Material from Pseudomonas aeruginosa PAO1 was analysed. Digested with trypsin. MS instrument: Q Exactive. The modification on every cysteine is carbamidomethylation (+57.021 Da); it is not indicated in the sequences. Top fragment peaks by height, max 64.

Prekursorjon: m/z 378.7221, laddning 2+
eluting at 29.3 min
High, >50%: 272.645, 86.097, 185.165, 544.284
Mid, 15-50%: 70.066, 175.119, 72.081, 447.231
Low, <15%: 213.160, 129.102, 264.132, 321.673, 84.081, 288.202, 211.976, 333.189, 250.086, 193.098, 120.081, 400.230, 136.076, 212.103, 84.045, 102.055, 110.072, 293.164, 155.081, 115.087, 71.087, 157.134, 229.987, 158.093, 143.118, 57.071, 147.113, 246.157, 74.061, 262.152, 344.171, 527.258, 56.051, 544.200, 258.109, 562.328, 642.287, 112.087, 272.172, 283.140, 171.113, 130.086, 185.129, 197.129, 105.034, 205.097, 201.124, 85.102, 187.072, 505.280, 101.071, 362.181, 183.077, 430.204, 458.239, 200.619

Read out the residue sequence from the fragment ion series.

The neutral mass calculated from the precursor m/z 378.7221 and charge 2+ is 755.430 Da.

Here is the y series, read from the C-terminus and starting from water plus a proton (19.018):
y1 175.119: +156.101 = R
y2 262.152: +87.033 = S
y3 333.189: +71.037 = A
y4 447.231: +114.042 = N
y5 544.284: +97.053 = P
What remains between the final y ion and the whole peptide (MH+)? 212.15 = possibly L/I + V (order not shown)

Partial sequence: <gap 212.15>PNASR.

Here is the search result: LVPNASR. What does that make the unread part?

LV accounts for the 212.15 gap (calc. 212.152).
Its calculated mass is 755.429 Da, and the precursor gives 755.430.

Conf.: 99%
Fragment ions: 272.645 -> y5²⁺ | 86.097 -> L/I immonium | 185.165 -> a2 | 544.284 -> y5 | 70.066 -> P immonium | 175.119 -> y1 | 72.081 -> V immonium | 447.231 -> y4 | 213.160 -> b2 | 264.132 -> y5-NH3²⁺ | 333.189 -> y3 | 212.103 -> int. PN | 158.093 -> y1-NH3 | 262.152 -> y2 | 527.258 -> y5-NH3 | 112.087 -> R-NH3 immonium | 283.140 -> int. PNA | 197.129 -> int. VP | 430.204 -> y4-NH3